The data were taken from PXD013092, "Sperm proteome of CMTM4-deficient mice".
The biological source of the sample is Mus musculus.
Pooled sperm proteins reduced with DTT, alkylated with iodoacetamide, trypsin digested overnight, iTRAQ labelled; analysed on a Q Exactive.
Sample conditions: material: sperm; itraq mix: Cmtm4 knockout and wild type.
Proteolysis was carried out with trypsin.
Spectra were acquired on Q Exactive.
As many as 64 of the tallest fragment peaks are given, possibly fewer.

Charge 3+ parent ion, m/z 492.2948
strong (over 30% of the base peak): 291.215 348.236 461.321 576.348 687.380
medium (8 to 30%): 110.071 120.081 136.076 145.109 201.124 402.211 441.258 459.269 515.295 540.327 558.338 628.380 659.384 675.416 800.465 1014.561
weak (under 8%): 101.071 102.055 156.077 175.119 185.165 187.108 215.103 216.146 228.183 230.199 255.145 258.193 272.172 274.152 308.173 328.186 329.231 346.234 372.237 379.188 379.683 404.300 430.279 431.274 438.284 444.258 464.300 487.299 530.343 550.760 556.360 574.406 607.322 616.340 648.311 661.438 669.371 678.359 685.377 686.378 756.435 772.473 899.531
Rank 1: (itraq4)-LGGSVELVDIGK(itraq4) [secure]
Share of listed intensity explained: 68%
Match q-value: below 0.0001
Protein: Cytosolic non-specific dipeptidase (Cndp2, Q9D1A2)
Organism: Mus musculus
Measured neutral mass: 1473.863 Da
Residues the ladder does not order: none
Fragment annotation: [(687.380, "b6"), (348.236, "y2"), (576.348, "y4"), (461.321, "y3"), (291.215, "y1"), (558.338, "b5"), (800.465, "b7"), (459.269, "b4"), (540.327, "b5-18"), (145.109, "intact tag"), (675.416, "y5"), (441.258, "b4-18"), (1014.561, "b9"), (659.384, "a6"), (530.343, "a5"), (372.237, "b3"), (102.055, "imm. E"), (258.193, "b1"), (215.103, "VD internal"), (772.473, "a7"), (431.274, "a4"), (328.186, "LVD internal"), (187.108, "SV internal"), (230.199, "a1"), (669.371, "b6-18"), (899.531, "b8")]